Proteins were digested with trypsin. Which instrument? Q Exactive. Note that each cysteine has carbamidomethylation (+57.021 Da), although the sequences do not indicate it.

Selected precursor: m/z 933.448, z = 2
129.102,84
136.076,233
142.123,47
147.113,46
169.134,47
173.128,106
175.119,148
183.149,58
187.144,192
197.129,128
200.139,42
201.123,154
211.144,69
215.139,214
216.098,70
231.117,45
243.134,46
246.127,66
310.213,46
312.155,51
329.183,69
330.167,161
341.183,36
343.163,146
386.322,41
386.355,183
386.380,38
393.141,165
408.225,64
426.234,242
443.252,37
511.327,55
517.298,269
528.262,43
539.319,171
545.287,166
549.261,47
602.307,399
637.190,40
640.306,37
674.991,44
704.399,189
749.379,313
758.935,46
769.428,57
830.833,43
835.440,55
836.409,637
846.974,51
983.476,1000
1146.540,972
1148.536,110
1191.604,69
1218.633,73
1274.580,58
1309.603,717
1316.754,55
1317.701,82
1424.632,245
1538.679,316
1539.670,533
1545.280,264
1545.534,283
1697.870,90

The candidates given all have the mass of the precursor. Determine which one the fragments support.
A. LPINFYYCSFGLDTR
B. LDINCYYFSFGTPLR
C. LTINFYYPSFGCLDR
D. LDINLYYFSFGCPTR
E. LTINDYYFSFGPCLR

Best fit: E
Matches (b and y ions) = 2 for A, 1 for B, 4 for C, 1 for D and 11 for E.

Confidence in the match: almost certain, 99%
Interpreted peaks: 136.08: imm Y, 175.12: y1, 187.14: a2, 197.13: b2-H2O, 215.14: b2, 310.21: b3-H2O, 329.18: int(TIN), 343.16: int(IND), 393.14: int(NDY), 528.26: y4-NH3, 545.29: y4, 602.31: y5, 749.38: y6, 836.41: y7, 983.48: y8, 1146.54: y9, 1309.60: y10, 1424.63: y11, 1538.68: y12, 1539.67: y12 M+1